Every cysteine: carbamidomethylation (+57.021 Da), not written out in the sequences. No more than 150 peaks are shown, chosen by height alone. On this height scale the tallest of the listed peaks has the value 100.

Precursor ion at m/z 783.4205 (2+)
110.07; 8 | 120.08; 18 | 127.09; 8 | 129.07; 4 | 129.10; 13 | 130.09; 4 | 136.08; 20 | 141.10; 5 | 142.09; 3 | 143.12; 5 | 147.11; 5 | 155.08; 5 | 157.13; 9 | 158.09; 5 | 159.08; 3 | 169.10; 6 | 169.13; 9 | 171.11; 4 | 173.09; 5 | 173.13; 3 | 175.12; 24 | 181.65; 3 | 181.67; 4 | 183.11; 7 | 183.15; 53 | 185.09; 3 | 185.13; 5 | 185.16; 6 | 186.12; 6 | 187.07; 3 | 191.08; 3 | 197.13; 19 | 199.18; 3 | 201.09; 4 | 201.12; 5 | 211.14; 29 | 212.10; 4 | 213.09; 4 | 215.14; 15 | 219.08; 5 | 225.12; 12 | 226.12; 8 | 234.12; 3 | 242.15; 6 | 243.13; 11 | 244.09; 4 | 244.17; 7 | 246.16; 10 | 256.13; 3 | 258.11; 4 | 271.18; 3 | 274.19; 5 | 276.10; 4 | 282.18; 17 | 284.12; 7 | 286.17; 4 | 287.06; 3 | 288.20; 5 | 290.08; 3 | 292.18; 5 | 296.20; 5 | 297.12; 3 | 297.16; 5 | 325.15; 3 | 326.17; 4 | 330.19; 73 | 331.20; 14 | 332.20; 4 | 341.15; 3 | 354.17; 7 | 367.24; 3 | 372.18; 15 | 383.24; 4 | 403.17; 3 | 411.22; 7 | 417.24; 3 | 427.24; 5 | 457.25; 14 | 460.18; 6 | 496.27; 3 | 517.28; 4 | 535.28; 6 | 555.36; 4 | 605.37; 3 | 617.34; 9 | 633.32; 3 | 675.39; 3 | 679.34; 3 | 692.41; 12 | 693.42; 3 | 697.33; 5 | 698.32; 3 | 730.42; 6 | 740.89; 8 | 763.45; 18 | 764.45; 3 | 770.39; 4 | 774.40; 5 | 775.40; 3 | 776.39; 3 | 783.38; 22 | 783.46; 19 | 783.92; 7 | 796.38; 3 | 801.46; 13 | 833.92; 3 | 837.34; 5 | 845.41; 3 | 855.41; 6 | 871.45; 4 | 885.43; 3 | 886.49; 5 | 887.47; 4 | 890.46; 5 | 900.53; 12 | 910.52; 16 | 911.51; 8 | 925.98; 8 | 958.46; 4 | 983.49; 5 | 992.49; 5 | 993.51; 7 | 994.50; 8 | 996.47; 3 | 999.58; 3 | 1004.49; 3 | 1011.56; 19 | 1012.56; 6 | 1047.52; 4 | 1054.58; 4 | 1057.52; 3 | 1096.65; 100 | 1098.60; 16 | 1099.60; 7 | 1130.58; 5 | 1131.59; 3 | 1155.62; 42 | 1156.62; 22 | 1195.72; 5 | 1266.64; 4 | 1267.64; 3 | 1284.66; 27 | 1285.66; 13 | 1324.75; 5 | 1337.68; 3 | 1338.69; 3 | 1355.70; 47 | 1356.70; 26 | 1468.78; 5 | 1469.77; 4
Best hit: PLAEGSTFAGFTIVR (almost certain)
Mods: none
Calculated mass: 1564.8249 Da
Error: +1.0 ppm
Explained intensity: 36%
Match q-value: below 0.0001
Taxon: Mycobacterium tuberculosis
Residues the ladder does not order: G10-I13
Annotation: 120.08: immonium F, 158.09: y1-NH3, 175.12: y1, 183.15: a2, 211.14: b2, 258.11: internal AEG, 274.19: y2, 282.18: b3, 411.22: b4, 675.39: y6-NH3, 692.41: y6, 693.42: y6 13C, 763.45: y7, 764.45: y7 13C, 910.52: y8, 911.51: y8 13C, 1011.56: y9, 1012.56: y9 13C, 1098.60: y10, 1099.60: y10 13C, 1155.62: y11, 1156.62: y11 13C, 1266.64: y12-H2O, 1267.64: y12-H2O 13C, 1284.66: y12, 1285.66: y12 13C, 1337.68: y13-H2O, 1338.69: y13-H2O 13C, 1355.70: y13, 1356.70: y13 13C, 1468.78: y14, 1469.77: y14 13C

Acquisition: Species of origin: Mycobacterium tuberculosis H37Rv. enzyme=trypsin. The mass spectrometer used for acquisition was Orbitrap Eclipse.